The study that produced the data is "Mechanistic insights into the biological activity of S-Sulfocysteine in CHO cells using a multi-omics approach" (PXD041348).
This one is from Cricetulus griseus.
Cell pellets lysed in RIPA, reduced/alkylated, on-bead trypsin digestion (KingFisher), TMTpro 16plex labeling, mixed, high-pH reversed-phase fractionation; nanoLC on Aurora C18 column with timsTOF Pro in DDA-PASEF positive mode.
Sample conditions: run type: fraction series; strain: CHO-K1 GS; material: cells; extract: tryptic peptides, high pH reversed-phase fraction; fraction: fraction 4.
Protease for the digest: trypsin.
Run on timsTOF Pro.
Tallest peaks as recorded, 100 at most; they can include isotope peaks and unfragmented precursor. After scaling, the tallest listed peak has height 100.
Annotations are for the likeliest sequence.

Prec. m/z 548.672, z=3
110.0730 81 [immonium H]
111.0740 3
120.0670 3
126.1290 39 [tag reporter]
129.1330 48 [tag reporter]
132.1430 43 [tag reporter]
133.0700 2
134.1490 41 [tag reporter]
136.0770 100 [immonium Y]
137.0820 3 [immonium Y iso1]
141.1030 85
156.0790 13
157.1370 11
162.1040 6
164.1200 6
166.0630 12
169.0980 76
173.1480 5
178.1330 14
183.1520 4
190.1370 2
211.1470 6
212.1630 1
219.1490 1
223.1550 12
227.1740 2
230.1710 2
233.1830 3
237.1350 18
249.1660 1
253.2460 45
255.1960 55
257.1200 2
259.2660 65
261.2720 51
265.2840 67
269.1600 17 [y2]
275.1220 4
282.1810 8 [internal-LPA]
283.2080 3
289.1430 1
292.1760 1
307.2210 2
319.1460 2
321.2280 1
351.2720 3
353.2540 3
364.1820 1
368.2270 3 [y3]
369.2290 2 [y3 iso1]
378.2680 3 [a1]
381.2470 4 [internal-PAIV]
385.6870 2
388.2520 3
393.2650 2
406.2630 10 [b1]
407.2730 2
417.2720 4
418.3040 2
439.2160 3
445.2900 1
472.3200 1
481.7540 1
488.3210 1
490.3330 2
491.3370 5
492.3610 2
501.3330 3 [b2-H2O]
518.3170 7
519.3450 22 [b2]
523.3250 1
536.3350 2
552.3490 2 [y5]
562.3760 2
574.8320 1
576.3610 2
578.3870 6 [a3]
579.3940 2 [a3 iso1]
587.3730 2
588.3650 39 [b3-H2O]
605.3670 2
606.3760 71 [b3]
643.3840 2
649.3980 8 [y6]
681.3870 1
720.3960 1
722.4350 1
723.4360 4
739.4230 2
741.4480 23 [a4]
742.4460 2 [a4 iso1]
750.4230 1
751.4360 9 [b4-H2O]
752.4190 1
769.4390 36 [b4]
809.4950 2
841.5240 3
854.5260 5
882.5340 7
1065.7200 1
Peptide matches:
  [TMTpro]-TLSYLLPAIVHI [0.99]
Mods: a TMTpro tag on the N-terminus; Elemental formula: C73[13C]7H131N15[15N]2O19; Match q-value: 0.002; Source protein: Probable ATP-dependent RNA helicase DDX5 (Ddx5, G3HCT4); Position in protein: 145-156; Organism: Cricetulus griseus; Termini: one end was not made by the enzyme; Residues the ladder does not order: A8-I9, H11-I12